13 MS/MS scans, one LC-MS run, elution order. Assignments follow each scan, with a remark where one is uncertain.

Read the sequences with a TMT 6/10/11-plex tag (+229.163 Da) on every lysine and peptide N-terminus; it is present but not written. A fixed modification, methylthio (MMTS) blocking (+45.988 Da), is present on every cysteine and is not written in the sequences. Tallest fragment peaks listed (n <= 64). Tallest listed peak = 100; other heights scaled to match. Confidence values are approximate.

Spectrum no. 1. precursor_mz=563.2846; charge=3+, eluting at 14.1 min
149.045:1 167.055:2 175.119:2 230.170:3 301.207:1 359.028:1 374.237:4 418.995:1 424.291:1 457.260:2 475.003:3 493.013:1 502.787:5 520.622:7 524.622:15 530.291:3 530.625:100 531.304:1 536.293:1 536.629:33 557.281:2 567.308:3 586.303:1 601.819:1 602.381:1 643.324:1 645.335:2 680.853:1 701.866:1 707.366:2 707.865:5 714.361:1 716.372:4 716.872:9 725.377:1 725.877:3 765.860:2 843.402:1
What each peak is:
y1 +R: 175.119
y4²⁺ +QSK: 374.237
y7²⁺ +GAE: 502.787
y8²⁺ +E: 567.308
b1 +A: 301.207
y3-NH3: 602.381
y9-H3PO4²⁺: 601.819
y10-H3PO4²⁺: 645.335
b3-H3PO4: 457.260
b4-H3PO4: 586.303
b5-H3PO4: 643.324
b6-H3PO4: 714.361
b7-H3PO4: 843.402
precursor-H3PO4³⁺: 530.625
precursor-H2O³⁺: 557.281
cleaved tag: 230.170
Suggested sequence: ASS[Phospho]EGAEQSKR
Assignment confidence: 85%
Could also be: AS[Phospho]SEGAEQSKR (10%)
Modifications: phosphorylation on S3 | Cleavages seen: 5 of 10 | Stretches of unproven order: S2-S3, G5-E7, Q8-K10

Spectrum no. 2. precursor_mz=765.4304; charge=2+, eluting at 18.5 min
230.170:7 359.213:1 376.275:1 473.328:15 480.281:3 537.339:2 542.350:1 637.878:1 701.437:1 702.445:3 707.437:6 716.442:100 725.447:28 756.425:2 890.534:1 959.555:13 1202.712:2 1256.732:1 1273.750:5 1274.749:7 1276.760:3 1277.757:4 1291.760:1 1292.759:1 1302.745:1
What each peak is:
y1 +K: 376.275
y2 +P: 473.328
b1 +E: 359.213
b4 +SSK: 890.534
y3-H3PO4: 542.350
y6-H3PO4²⁺: 537.339
b5-H3PO4: 959.555
b5-H3PO4²⁺: 480.281
precursor-H3PO4²⁺: 716.442
precursor-H2O²⁺: 756.425
cleaved tag: 230.170
Suggested sequence: ESSKS[Phospho]PK
Assignment confidence: 98%
Could also be: -
Modifications: phosphorylation on S5 | Cleavages seen: 4 of 6 | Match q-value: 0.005 | Stretches of unproven order: S2-K4

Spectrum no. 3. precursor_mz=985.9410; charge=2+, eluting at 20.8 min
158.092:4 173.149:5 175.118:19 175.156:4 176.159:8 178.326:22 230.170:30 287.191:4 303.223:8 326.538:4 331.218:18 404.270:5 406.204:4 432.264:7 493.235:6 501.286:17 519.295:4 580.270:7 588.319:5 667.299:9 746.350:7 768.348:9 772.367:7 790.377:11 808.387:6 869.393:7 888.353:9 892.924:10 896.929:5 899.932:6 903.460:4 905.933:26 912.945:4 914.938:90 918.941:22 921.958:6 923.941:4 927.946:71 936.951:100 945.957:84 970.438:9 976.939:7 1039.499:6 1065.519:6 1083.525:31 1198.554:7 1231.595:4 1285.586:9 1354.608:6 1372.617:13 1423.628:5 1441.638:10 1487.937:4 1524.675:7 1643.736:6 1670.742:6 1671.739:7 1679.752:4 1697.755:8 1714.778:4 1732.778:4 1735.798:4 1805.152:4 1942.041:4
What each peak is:
y1 +R: 175.118
y4 +SGS: 406.204
y5 +S: 493.235
y6 +S: 580.270
y7 +S: 667.299
y8 +T: 768.348
y9 +T: 869.393
y10 +T: 970.438
y11 +L: 1083.525
y12 +D: 1198.554
y13 +S: 1285.586
y14 +S: 1372.617
b1 +T: 331.218
b2 +T: 432.264
b6: 888.353
y1-NH3: 158.092
y11-H2O: 1065.519
y14-H2O: 1354.608
y15-H3PO4: 1441.638
b3-H3PO4: 501.286
b4-H3PO4: 588.319
b6-H3PO4: 790.377
b7-H3PO4: 903.460
a1: 303.223
a2: 404.270
precursor-H3PO4²⁺: 936.951
precursor-H2O²⁺: 976.939
cleaved tag: 230.170
Suggested sequence: TTS[Phospho]SSDLTTTSSSSGSR
Assignment confidence: 55%
Could also be: TTSS[Phospho]SDLTTTSSSSGSR (40%)

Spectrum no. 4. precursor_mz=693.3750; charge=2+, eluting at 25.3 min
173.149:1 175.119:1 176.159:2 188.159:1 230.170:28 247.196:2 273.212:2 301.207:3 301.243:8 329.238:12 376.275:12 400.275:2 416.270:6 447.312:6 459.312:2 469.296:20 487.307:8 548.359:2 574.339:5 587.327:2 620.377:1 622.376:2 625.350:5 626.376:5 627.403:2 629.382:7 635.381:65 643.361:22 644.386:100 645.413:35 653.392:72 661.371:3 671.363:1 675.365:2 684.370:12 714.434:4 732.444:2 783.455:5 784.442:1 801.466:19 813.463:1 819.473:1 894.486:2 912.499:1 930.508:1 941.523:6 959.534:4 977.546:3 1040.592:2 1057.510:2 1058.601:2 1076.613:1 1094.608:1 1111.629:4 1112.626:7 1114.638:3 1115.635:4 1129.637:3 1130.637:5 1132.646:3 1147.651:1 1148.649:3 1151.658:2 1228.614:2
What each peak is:
y1 +K: 376.275
y2 +A: 447.312
y3 +T: 548.359
y4 +P: 645.413
y8: 1057.510
b1 +V: 329.238
b2 +S: 416.270
b3 +A: 487.307
b4 +S: 574.339
y4-H2O: 627.403
y5-H3PO4: 714.434
y6-H3PO4: 801.466
y8-H3PO4: 959.534
b3-H2O: 469.296
b5-H3PO4: 643.361
b8-H3PO4: 912.499
a1: 301.243
a3: 459.312
precursor-H3PO4²⁺: 644.386
precursor-H2O²⁺: 684.370
cleaved tag: 230.170
Suggested sequence: VSASS[Phospho]PTAK
Assignment confidence: 95%
Could also be: -
Modifications: phosphorylation on S5 | Cleavages seen: 8 of 8 | Stretches of unproven order: none

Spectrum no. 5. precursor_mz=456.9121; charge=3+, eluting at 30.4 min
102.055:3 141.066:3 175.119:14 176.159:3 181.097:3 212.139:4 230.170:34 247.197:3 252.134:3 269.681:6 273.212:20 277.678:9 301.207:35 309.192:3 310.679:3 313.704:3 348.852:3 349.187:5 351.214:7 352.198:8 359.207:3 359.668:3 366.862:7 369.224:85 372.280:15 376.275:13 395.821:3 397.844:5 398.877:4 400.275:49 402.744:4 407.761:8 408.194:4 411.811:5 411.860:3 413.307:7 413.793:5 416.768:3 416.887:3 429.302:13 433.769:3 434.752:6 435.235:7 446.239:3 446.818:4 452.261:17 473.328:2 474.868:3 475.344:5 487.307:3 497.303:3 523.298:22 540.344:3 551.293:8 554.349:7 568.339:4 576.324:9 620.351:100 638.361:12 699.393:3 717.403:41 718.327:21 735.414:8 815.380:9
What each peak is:
y1 +R: 175.119
y3 +PP: 369.224
y6 +PAT[Phospho]: 718.327
y6²⁺: 359.668
y7 +P: 815.380
y7²⁺: 408.194
b1 +A: 301.207
b2 +V: 400.275
b4 +GP: 554.349
y3-H2O: 351.214
y3-NH3: 352.198
y4-H3PO4: 452.261
y5-H3PO4: 523.298
y6-H3PO4: 620.351
y6-H3PO4²⁺: 310.679
y7-H3PO4: 717.403
y7-H3PO4²⁺: 359.207
a1: 273.212
a2: 372.280
a3: 429.302
int GPP: 252.134
int GPPP: 349.187
cleaved tag: 230.170
Suggested sequence: AVGPPPAT[Phospho]PPR
Assignment confidence: 99%
Could also be: -
Modifications: phosphorylation on T8 | Cleavages seen: 6 of 10 | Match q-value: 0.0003 | Stretches of unproven order: G3-P4, P6-T8

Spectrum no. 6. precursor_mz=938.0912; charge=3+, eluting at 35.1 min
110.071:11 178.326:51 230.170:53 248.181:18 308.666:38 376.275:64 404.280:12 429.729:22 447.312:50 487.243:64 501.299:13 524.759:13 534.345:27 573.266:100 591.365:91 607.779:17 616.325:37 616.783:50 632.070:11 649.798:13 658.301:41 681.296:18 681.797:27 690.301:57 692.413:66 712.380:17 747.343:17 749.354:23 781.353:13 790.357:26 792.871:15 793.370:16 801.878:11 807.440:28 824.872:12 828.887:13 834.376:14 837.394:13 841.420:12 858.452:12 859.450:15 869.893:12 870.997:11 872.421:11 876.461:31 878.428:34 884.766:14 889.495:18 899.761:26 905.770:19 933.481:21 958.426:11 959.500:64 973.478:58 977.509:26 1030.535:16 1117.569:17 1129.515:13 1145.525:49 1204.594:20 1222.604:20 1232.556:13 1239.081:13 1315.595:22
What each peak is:
y1 +K: 376.275
y2 +A: 447.312
y3 +S: 534.345
y4 +G: 591.365
y5 +T: 692.413
y6 +D: 807.440
y14²⁺: 834.376
b2 +RD: 501.299
b3 +D: 616.325
b3²⁺: 308.666
b5 +IE: 858.452
b5²⁺: 429.729
b6 +D: 973.478
b6²⁺: 487.243
b8 +GD: 1145.525
b8²⁺: 573.266
b9 +S: 1232.556
b9²⁺: 616.783
b10²⁺ +M[Oxidation]: 690.301
b12²⁺ +IS: 790.357
y7-H3PO4: 876.461
y8-H3PO4: 977.509
y11-H3PO4: 1222.604
b4-NH3: 712.380
b5-NH3: 841.420
b9-H2O²⁺: 607.779
b10-CH4SO: 1315.595
b10-H2O²⁺: 681.296
b12-H2O²⁺: 781.353
b13-H2O²⁺: 824.872
cleaved tag: 230.170
b10-H2O²⁺ isotope: 681.797
Suggested sequence: RDDIEDGDSM[Oxidation]ISSATS[Phospho]DTGSAK
Assignment confidence: 85%
Could also be: RDDIEDGDSM[Oxidation]ISSAT[Phospho]SDTGSAK (5%)
Modifications: oxidation on M10 and phosphorylation on S16 | Cleavages seen: 14 of 21 | Stretches of unproven order: R1-D2, I4-E5, G7-D8, I11-S12, S13-S16

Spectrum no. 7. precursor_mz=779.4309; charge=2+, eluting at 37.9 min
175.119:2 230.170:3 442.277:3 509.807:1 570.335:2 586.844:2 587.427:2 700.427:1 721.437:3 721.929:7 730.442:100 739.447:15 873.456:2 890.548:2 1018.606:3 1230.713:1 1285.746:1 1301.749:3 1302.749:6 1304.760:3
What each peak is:
y1 +R: 175.119
y4 +PGL: 442.277
y5 +Q: 570.335
b1 +K: 587.427
y8-H3PO4: 873.456
b4-H3PO4: 890.548
b5-H3PO4: 1018.606
b5-H3PO4²⁺: 509.807
b7-H3PO4²⁺: 586.844
b8-H3PO4: 1285.746
precursor-H3PO4²⁺: 730.442
cleaved tag: 230.170
Suggested sequence: KSFS[Phospho]QPGLR
Assignment confidence: 50%
Could also be: KS[Phospho]FSQPGLR (45%)

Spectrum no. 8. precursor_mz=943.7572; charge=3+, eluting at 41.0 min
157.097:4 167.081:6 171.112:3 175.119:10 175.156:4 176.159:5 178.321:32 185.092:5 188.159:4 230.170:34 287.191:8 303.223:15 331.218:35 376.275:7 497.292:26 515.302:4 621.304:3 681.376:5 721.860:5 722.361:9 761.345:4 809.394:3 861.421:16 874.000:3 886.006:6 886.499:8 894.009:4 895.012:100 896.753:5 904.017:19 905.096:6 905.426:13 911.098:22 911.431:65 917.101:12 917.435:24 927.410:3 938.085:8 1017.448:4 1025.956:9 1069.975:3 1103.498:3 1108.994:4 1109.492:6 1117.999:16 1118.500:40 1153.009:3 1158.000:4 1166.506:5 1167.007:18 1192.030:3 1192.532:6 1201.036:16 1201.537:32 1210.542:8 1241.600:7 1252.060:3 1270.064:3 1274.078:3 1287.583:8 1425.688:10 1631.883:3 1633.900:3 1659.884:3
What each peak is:
y1 +R: 175.119
y8: 861.421
y14²⁺: 721.860
y20²⁺: 1025.956
b1 +T: 331.218
b3 +PS: 515.302
y12-NH3: 1241.600
y12-NH3²⁺: 621.304
y14-NH3: 1425.688
y20-NH3²⁺: 1017.448
y22-H3PO4²⁺: 1108.994
y24-H3PO4²⁺: 1201.036
b3-H2O: 497.292
b5-H3PO4: 681.376
b5-H2O: 761.345
a1: 303.223
precursor-H3PO4³⁺: 911.098
precursor-NH3³⁺: 938.085
cleaved tag: 230.170
y14²⁺ isotope: 722.361
precursor-H3PO4³⁺ isotope: 911.431
y22-H3PO4²⁺ isotope: 1109.492
y24-H3PO4²⁺ isotope: 1201.537
Suggested sequence: TPSPS[Phospho]PTCSSSPSPSGRPGPFSSNR
Assignment confidence: 50%
Could also be: TPS[Phospho]PSPTCSSSPSPSGRPGPFSSNR (40%)

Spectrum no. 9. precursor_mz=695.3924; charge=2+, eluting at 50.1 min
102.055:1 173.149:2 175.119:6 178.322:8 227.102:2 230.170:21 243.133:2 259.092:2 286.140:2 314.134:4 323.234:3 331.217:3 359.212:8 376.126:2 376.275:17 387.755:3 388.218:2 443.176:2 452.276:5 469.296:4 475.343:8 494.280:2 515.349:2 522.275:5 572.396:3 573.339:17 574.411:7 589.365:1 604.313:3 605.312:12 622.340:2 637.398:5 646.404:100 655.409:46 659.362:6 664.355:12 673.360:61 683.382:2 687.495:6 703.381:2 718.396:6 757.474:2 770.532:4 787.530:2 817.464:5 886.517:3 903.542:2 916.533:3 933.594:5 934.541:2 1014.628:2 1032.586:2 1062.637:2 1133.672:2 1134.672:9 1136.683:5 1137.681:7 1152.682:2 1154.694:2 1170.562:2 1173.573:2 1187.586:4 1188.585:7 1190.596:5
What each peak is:
y1 +K: 376.275
y2 +V: 475.343
y3 +V: 574.411
y4 +I: 687.495
b1 +E: 359.212
b2 +Y: 522.275
y5-H3PO4: 770.532
y6-H3PO4: 933.594
b3-H3PO4: 605.312
b4-H3PO4: 718.396
b5-H3PO4: 817.464
b6-H3PO4: 916.533
a1: 331.217
a2: 494.280
precursor-H3PO4²⁺: 646.404
Imm-E: 102.055
cleaved tag: 230.170
Suggested sequence: EYT[Phospho]IVVK
Assignment confidence: 50%
Could also be: EYT[Phospho]LVVK (50%)

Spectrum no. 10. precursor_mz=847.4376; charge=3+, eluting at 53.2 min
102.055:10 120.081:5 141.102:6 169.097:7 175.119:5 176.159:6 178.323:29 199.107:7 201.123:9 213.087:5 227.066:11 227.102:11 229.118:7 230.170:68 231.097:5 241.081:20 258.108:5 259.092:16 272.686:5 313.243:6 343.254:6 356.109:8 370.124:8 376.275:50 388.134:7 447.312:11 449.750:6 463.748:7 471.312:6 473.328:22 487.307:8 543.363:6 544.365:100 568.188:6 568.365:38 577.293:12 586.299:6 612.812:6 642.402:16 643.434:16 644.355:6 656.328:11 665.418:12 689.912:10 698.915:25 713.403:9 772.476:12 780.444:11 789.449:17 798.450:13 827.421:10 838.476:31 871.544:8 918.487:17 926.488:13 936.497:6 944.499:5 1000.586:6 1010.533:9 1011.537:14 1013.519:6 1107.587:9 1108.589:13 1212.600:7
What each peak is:
y1 +K: 376.275
y2 +A: 447.312
y3 +P: 544.365
y3²⁺: 272.686
y4 +V: 643.434
y5 +E: 772.476
y6 +V: 871.544
y7 +E: 1000.586
b4: 644.355
b7-H3PO4: 827.421
b8-H3PO4: 926.488
b9-H3PO4: 1013.519
Imm-E: 102.055
cleaved tag: 230.170
Suggested sequence: ATNQGGS[Phospho]VSGTASLEVEVPAK
Assignment confidence: 70%
Could also be: ATNQGGSVS[Phospho]GTASLEVEVPAK (15%); ATNQGGSVSGT[Phospho]ASLEVEVPAK (10%)

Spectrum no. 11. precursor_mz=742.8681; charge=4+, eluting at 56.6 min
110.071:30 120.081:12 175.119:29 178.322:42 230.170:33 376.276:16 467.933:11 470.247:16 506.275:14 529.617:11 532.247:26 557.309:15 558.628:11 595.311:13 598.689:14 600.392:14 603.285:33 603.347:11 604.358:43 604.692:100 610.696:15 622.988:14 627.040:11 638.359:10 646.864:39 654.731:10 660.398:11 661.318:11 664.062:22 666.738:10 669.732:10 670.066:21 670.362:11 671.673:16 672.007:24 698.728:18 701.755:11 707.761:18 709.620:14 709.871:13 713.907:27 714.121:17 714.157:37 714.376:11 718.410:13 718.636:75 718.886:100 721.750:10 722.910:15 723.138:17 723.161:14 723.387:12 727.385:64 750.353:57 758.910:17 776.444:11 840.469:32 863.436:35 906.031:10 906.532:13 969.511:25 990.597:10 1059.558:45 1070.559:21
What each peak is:
y1 +R: 175.119
y4 +HSA: 470.247
y6 +SI: 670.362
y7 +G: 727.385
y8 +I: 840.469
y9 +E: 969.511
y10 +T: 1070.559
b5: 906.532
b8²⁺ +EGL: 603.347
b9²⁺ +S: 646.864
b11²⁺ +HS: 758.910
b11³⁺: 506.275
Imm-H: 110.071
Imm-F: 120.081
cleaved tag: 230.170
Suggested sequence: LRPYFEGLSHSS[Phospho]SQTEIGSIHSAR
Assignment confidence: 40%
Could also be: LRPYFEGLSHSSS[Phospho]QTEIGSIHSAR (40%); LRPYFEGLSHS[Phospho]SSQTEIGSIHSAR (5%)

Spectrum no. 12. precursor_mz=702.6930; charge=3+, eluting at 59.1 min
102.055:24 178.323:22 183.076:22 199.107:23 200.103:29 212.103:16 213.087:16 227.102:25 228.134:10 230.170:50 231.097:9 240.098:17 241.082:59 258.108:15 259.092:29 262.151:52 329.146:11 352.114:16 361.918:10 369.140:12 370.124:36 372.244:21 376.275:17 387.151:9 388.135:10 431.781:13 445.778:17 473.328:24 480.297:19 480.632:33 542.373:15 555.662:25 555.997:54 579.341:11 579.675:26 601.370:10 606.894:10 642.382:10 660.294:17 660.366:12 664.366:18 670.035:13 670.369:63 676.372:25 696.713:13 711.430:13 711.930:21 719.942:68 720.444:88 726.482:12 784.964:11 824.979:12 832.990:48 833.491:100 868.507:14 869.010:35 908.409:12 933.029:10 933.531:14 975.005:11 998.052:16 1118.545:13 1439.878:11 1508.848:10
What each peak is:
y2 +SR: 262.151
y6: 660.294
y8 +TF: 908.409
y10 +PL: 1118.545
b3-H3PO4²⁺: 372.244
b4-H3PO4²⁺: 445.778
b7-H3PO4²⁺: 601.370
precursor-H3PO4³⁺: 670.035
Imm-E: 102.055
cleaved tag: 230.170
Suggested sequence: KSS[Phospho]FPLTFPEGDSR
Assignment confidence: 70%
Could also be: KS[Phospho]SFPLTFPEGDSR (20%)

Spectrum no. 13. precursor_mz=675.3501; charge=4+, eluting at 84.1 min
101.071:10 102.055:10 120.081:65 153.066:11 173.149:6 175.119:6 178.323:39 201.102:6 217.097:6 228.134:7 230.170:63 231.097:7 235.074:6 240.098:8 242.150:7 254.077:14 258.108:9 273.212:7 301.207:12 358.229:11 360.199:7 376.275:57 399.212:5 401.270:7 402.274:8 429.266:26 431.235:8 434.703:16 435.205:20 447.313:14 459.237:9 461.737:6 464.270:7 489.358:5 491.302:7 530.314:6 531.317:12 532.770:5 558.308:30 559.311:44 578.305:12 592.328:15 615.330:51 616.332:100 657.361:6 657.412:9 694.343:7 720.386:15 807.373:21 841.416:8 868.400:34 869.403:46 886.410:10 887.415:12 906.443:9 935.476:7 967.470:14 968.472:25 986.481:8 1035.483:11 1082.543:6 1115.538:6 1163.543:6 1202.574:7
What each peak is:
y1 +R: 175.119
y3 +GQ: 360.199
y4 +A: 431.235
y5 +F: 578.305
y7 +ND: 807.373
y8 +V: 906.443
y9 +E: 1035.483
y10 +Q: 1163.543
b2 +FS: 464.270
b3 +Q: 592.328
b4 +Q: 720.386
b6 +QS: 935.476
b7 +F: 1082.543
Imm-Q: 101.071
Imm-E: 102.055
Imm-F: 120.081
cleaved tag: 230.170
Suggested sequence: FSQQQSFVQLLQEVNDFAGQR
Assignment confidence: 99%
Could also be: -
Modifications: only the fixed ones | Cleavages seen: 13 of 20 | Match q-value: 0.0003 | Stretches of unproven order: F1-S2, Q5-S6, V8-L11, N15-D16, G19-Q20

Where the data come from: Sampled organism(s): Mus musculus. Sample details: strain: C57BL/6J; material: quadriceps muscle; extract: TiO2 phosphopeptide enrichment (acetyl-lysine flow-through); sex: female; mixed groups: young, aged, aged + Corylin, pooled reference. Proteins were subjected to digestion with trypsin. The spectra were recorded on Orbitrap Fusion Lumos.